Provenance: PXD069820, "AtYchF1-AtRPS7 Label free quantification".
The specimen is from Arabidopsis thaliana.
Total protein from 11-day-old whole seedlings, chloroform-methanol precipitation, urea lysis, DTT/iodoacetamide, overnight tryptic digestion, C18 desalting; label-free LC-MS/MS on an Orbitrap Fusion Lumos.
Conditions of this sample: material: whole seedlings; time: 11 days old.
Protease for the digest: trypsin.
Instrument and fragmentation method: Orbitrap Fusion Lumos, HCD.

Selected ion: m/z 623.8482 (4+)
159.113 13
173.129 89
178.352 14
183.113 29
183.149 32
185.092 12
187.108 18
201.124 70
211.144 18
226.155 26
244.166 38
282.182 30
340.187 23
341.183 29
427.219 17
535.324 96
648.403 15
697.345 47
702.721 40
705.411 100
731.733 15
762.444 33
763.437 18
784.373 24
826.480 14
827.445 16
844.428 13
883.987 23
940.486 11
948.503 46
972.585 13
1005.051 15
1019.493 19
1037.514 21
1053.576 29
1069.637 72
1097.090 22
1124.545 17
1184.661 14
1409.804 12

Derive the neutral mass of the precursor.
In daltons, 2491.364, from (m/z − 1.00728) × 4.

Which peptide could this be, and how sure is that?
VTVSPIELEDPKDPPLNLYKPK
Confidence in the match: 0.99
Other contenders: none close

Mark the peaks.
internal VS-CO (159.113), a2 (173.129), b2-H2O (183.113), internal PI-CO (183.149), internal SP (185.092), internal VS (187.108), b2 (201.124), internal PI (211.144), y2-H2O (226.155), y2 (244.166), b3-H2O (282.182), internal PIE (340.187), internal DPK (341.183), internal SPIE (427.219), y4 (535.324), y5 (648.403), y18³⁺ (702.721), y12²⁺ (705.411), y19³⁺ (731.733), y6 (762.444), y14²⁺ (827.445), y15²⁺ (883.987), y16²⁺ (948.503), y8 (972.585), y17²⁺ (1005.051), y18²⁺ (1053.576), y9 (1069.637), y19²⁺ (1097.090), y10 (1184.661), y12 (1409.804)

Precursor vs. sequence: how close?
From the calculated m/z, 623.8466, an error of +2.5 ppm follows.

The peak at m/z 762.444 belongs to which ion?
m/z 762.444 represents y6, namely the last 6 residues (NLYKPK), charge 1+.

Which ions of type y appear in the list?
y2, y4, y5, y6, y8, y9, y10, y12, y14, y15, y16, y17, y18 and y19.